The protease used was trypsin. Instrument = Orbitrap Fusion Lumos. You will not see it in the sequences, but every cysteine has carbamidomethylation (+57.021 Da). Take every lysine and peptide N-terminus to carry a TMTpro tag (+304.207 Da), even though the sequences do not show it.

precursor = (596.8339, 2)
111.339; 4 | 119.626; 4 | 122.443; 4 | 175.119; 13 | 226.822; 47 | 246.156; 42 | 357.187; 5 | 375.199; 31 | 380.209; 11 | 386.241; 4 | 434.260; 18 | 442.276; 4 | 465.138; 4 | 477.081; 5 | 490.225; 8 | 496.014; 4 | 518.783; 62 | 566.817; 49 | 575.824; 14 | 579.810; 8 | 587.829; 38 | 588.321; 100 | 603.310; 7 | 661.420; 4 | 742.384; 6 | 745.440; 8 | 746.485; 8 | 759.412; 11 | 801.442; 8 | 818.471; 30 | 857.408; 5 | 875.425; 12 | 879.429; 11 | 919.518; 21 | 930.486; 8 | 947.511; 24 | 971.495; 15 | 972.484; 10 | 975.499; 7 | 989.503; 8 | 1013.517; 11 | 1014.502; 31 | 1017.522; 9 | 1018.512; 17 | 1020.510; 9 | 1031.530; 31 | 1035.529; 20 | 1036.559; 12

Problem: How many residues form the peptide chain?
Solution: Residues: 7.

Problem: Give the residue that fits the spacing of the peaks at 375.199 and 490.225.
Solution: The step is 115.026; aspartate (D) has residue mass 115.027 and matches it.

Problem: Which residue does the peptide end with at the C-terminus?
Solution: Arginine (R)

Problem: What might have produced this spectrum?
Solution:
#1 ELRDEAR (probable, 95%)

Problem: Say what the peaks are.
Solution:
m/z 175.12: y(1)
m/z 246.16: y(2)
m/z 375.20: y(3)
m/z 490.23: y(4)
m/z 759.41: y(6)
m/z 380.21: y(6) 2+
m/z 434.26: b(1)
m/z 818.47: b(4)
m/z 947.51: b(5)
m/z 357.19: y(3)-H2O
m/z 742.38: y(6)-NH3
m/z 801.44: b(4)-NH3
m/z 930.49: b(5)-NH3
m/z 919.52: a(5)
m/z 587.83: prec-H2O 2+
m/z 588.32: prec-NH3 2+

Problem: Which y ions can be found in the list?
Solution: y1, y2, y3, y4 and y6.

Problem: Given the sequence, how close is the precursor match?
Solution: The calculated m/z is 596.8339, so the error is 0.0 ppm.

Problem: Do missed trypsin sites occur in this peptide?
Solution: Missed cleavages: 1; C-terminal to R3.